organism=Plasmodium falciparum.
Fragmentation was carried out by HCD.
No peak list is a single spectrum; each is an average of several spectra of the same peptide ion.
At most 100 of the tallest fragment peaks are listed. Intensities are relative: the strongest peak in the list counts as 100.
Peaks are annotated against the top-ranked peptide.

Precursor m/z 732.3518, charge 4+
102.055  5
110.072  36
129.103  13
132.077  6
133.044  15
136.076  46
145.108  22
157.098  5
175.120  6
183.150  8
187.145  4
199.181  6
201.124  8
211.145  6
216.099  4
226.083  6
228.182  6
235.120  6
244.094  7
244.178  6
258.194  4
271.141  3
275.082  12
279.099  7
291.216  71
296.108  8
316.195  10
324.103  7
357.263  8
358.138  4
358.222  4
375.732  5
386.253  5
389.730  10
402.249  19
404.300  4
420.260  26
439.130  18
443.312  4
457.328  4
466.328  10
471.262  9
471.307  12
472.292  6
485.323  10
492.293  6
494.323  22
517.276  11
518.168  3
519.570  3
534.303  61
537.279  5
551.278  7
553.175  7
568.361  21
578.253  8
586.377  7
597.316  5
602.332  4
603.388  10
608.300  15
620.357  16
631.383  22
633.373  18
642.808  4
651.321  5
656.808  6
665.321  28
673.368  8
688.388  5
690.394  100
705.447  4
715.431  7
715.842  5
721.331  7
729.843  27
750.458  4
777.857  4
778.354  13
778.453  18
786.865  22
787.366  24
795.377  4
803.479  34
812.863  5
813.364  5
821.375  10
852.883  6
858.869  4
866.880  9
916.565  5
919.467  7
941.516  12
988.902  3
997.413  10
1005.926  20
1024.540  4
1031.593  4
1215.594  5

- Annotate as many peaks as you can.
  Imm-E 102.055; Imm-H 110.072; internal GV-28 129.103; Imm-C(cam) 133.044; Imm-Y 136.076; cleaved tag 145.108; internal GV 157.098; internal NE-28 216.099; internal NE-18 226.083; internal NE 244.094; b(1) 244.178; internal GVN 271.141; internal C[Carbamidomethyl]N 275.082; internal YD 279.099; y(1) 291.216; internal YC[Carbamidomethyl]-28 296.108; b(4)^2+ 316.195; internal YC[Carbamidomethyl] 324.103; b(2) 357.263; internal NNE 358.138; b(5)^2+ 389.730; y(2)-18 402.249; y(2) 420.260; internal C[Carbamidomethyl]YD 439.130; a(3) 466.328; b(6)^2+ 471.262; b(3) 494.323; y(3)-17 517.276; internal C[Carbamidomethyl]NNE 518.168; y(3) 534.303; b(7)^2+ 551.278; internal NC[Carbamidomethyl]YD 553.175; b(12)^3+ 578.253; a(4) 603.388; b(8)^2+ 608.300; b(4) 631.383; y(4) 633.373; b(9)-17^2+ 656.808; b(9)^2+ 665.321; y(5)-17 673.368; y(5) 690.394; b(10)-17^2+ 721.331; b(10)^2+ 729.843; a(5) 750.458; b(11)-18^2+ 777.857; b(11)-17^2+ 778.354; b(5) 778.453; b(11)^2+ 786.865; b(11)^2+ M+1 787.366; y(6) 803.479; b(12)^2+ 866.880; y(7) 916.565; b(6) 941.516; b(14)-17^2+ 997.413; b(14)^2+ 1005.926; y(8) 1031.593; b(8) 1215.594

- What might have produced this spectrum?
  [iTRAQ4plex]-VLHHFYC[Carbamidomethyl]NNENC[Carbamidomethyl]YDILGVNEK[iTRAQ4plex]
Estimated confidence: 99%
Not ruled out: none found